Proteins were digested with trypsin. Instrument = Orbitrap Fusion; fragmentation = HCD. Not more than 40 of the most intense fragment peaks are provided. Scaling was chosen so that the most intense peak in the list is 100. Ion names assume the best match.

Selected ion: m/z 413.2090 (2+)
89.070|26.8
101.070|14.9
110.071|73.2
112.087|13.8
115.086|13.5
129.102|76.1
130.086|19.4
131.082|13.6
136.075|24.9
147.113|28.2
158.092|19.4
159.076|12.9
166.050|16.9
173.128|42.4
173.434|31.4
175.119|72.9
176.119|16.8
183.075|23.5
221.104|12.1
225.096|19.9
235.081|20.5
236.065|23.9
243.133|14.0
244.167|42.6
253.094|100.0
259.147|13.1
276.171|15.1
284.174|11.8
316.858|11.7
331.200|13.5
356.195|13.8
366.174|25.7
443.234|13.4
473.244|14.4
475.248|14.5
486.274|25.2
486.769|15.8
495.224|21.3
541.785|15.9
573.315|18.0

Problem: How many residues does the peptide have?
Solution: 7 residues long.

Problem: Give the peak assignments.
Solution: 110.071 is imm. H; 129.102 is y1-H2O; 130.086 is y1-NH3; 147.113 is y1; 225.096 is a2; 235.081 is b2-H2O; 244.167 is y2; 253.094 is b2; 331.200 is y3; 366.174 is b3; 495.224 is b4; 573.315 is y5

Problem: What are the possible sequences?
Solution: DHIESPK
Est. probability: 95%

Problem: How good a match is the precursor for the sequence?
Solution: The expected m/z is 413.2087, making the error +0.7 ppm.

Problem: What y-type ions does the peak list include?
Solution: y1, y2, y3 and y5.

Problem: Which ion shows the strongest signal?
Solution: m/z 253.094 is labelled b2, which refers to the first 2 residues (DH), charge 1+.